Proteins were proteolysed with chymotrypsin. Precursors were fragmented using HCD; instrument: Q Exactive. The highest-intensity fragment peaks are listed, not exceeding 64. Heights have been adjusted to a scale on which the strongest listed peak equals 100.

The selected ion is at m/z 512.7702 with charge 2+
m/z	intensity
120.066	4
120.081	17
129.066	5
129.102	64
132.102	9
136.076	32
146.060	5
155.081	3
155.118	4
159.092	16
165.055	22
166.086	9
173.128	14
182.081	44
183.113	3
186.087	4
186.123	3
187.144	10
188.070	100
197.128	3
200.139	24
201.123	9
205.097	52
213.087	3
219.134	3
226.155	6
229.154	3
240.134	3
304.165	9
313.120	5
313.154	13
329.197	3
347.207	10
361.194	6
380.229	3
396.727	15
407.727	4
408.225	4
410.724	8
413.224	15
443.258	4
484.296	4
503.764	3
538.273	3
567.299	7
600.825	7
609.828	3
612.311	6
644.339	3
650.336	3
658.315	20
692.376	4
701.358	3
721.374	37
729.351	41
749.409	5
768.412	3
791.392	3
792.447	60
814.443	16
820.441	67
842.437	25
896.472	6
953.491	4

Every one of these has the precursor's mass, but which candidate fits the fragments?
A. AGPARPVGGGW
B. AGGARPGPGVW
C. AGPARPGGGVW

Option B: AGGARPGPGVW. Count the b and y ions that match: 6 for A, 13 for B and 9 for C.

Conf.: 0.99
What each peak is: 820.441 is b10; 792.447 is a10; 205.097 is y1; 721.374 is b9; 159.092 is imm W; 413.224 is b5; 304.165 is y2; 410.724 is b10^2; 567.299 is b7; 612.311 is y6; 896.472 is y9; 129.066 is b2; 408.225 is internal-PGPGV; 186.087 is b3; 953.491 is y10; 503.764 is p-H2O^2; 768.412 is y7